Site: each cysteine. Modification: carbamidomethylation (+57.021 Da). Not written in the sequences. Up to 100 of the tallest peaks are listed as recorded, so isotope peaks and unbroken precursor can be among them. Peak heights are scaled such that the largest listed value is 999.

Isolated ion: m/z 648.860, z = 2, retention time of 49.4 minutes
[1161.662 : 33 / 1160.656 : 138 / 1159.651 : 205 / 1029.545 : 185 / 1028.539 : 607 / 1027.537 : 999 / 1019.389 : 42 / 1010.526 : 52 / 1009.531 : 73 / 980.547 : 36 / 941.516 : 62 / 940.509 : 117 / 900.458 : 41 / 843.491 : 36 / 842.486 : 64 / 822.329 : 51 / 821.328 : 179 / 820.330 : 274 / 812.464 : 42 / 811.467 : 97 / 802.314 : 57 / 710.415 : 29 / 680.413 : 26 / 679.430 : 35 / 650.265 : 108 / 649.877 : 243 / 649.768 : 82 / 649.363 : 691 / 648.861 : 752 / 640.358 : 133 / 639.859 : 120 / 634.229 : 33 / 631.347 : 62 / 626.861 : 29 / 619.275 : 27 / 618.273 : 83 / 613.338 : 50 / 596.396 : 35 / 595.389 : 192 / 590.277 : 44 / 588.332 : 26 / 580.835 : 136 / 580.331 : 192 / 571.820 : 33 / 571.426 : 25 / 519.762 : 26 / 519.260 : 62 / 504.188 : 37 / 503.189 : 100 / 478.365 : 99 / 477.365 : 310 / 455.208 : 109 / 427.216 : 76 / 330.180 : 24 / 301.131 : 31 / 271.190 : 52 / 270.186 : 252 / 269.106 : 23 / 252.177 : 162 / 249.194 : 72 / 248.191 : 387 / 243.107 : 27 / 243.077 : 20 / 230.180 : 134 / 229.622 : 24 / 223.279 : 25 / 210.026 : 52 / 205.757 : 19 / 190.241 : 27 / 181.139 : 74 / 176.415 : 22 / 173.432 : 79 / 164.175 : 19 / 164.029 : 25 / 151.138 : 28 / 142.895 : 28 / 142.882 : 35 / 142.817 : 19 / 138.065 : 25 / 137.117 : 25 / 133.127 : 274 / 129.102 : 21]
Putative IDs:
1) HK(+4)SETDTSLIR(+6): confident, 99%
Share of listed intensity explained: 58%
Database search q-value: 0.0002
Species: Homo sapiens
Precursor neutral mass: 1295.705 Da
Interpreted peaks:
  1027.537 y9
  648.861 parent^2
  649.363 parent^2 isotope
  1028.539 y9 isotope
  270.186 b2
  1159.651 y10
  595.389 y5
  580.331 y10^2
  1029.545 y9 2nd isotope
  252.177 b2-18
  1160.656 y10 isotope
  580.835 y10^2 isotope
  640.358 parent-17^2
  639.859 parent-18^2
  940.509 y8
  811.467 y7
  181.139 y1
  1009.531 y9-18
  941.516 y8 isotope
  1010.526 y9-18 isotope
  271.190 b2 isotope
  812.464 y7 isotope
  596.396 y5 isotope
  1161.662 y10 2nd isotope
  571.820 y10-17^2
  710.415 y6

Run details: Sample species: Homo sapiens. enzyme=trypsin. Fragmentation was carried out by HCD, with Orbitrap Fusion as the instrument.